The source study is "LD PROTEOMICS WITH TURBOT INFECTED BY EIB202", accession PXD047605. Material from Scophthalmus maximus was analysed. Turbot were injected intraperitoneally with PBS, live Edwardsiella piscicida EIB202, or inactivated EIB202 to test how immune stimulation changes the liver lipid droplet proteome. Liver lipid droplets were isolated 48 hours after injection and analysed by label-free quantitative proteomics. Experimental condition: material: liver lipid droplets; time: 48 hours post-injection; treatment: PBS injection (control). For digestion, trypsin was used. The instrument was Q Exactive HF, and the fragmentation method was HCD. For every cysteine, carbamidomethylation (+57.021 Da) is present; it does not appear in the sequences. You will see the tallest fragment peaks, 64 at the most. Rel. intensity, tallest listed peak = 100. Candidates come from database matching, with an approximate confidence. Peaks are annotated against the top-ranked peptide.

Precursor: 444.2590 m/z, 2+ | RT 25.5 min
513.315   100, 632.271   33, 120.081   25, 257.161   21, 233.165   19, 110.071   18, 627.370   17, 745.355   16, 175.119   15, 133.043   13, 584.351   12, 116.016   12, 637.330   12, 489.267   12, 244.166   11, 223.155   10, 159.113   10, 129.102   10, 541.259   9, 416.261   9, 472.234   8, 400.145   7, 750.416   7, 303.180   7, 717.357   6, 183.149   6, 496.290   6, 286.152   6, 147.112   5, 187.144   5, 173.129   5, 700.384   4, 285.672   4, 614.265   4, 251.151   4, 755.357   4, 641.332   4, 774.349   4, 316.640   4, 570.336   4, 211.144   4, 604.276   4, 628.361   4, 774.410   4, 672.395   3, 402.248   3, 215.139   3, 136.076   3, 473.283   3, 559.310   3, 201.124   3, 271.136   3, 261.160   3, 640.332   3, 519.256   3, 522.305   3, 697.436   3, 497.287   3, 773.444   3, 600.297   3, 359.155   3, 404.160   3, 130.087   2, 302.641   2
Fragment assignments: F immonium = 120.08 | a2 = 233.17 | y1 = 175.12 | y6 2+ = 285.67 | y6 = 570.34 | y4 = 402.25 | y5 = 473.28 | b2 = 261.16
Best candidate: LFGPAAVGR (98%)
Modified residues: none; Molecular formula: C41H66N12O10; Share of listed intensity explained: 14%; Bonds covered: 5 of 8; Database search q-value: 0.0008; Residues whose order the peaks leave open: L1-F2, A6-G8